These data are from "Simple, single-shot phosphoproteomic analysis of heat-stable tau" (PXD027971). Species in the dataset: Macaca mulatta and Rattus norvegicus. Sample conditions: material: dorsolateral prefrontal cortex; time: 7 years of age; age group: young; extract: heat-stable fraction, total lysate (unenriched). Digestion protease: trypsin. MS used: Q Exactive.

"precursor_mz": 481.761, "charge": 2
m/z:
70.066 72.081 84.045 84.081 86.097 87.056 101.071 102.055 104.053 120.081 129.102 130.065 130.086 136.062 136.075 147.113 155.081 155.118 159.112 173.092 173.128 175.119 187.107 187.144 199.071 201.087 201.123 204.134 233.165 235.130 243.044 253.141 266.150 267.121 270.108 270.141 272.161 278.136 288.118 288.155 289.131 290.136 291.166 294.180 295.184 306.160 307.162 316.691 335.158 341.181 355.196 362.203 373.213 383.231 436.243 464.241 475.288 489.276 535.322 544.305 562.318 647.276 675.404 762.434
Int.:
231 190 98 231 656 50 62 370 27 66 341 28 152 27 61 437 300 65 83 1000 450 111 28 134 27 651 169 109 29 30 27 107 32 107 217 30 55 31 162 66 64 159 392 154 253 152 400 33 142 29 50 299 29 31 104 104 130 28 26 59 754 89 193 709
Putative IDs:
1. AESISLASGK (prob. 99%)
Modifications: none | Chemical formula: C40H71N11O16 | Monoisotopic mass: 961.5080 Da | Share of listed intensity explained: 68% | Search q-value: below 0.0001 | Precursor neutral mass: 961.507 Da | Order not shown by the fragments: A1-E2
Interpreted peaks:
ion	m/z
y1	147.11
y2	204.13
y3	291.17
y4	362.20
y5	475.29
y6	562.32
y7	675.40
y8	762.43
b2	201.09
b3	288.12
y1-H2O	129.10
y1-NH3	130.09
y2-NH3	187.11
y6-H2O	544.31
b3-H2O	270.11
a2	173.09
int SI-CO	173.13
int SI	201.12
int SLA	272.16
int SIS	288.16
imm E-H2O	84.05
imm K-NH3	84.08
imm L/I	86.10
imm E	102.06